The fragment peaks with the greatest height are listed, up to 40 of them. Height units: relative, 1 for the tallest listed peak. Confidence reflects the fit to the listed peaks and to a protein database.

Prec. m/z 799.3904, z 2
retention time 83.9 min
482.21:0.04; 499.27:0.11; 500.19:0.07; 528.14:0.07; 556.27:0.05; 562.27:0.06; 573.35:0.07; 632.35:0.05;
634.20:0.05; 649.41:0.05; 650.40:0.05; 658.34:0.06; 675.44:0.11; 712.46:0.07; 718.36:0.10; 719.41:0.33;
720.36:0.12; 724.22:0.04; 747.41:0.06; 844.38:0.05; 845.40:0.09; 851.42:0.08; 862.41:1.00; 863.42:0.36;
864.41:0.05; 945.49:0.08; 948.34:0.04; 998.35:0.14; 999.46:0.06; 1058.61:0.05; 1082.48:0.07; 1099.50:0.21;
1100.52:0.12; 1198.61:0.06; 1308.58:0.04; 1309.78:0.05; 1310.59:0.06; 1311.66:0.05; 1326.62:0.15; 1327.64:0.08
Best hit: DRGAVTFDYGNNLR
Confidence in the match: 0.99
Mods: none
Molecular formula: C68H104N22O23
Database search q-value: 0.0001
Organism: Bdellovibrio bacteriovorus
Matched peaks: 573.35 (y5); 851.42 (y7 +DY); 998.35 (y8 +F); 1099.50 (y9 +T); 1198.61 (y10 +V); 1326.62 (y12 +GA); 499.27 (b5); 747.41 (b7 +TF); 862.41 (b8 +D); 1310.59 (b12); 556.27 (y5-NH3); 718.36 (y6-H2O); 1308.58 (y12-H2O); 482.21 (b5-NH3); 844.38 (b8-H2O); 845.40 (b8-NH3); 719.41 (a7 or y6-NH3); 863.42 (b8 isotope); 999.46 (y8 isotope); 1100.52 (y9 isotope); 1311.66 (b12 isotope); 1327.64 (y12 isotope)

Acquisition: The sample: organism: Bdellovibrio bacteriovorus; material: cells; extract: sucrose gradient top fraction (soluble cytosolic proteins); method: LTQ Orbitrap Velos, CID, 120 min stepped gradient. For digestion, trypsin was used. How were the ions fragmented? By CID. The fragment scans are low resolution (about ±0.5 m/z).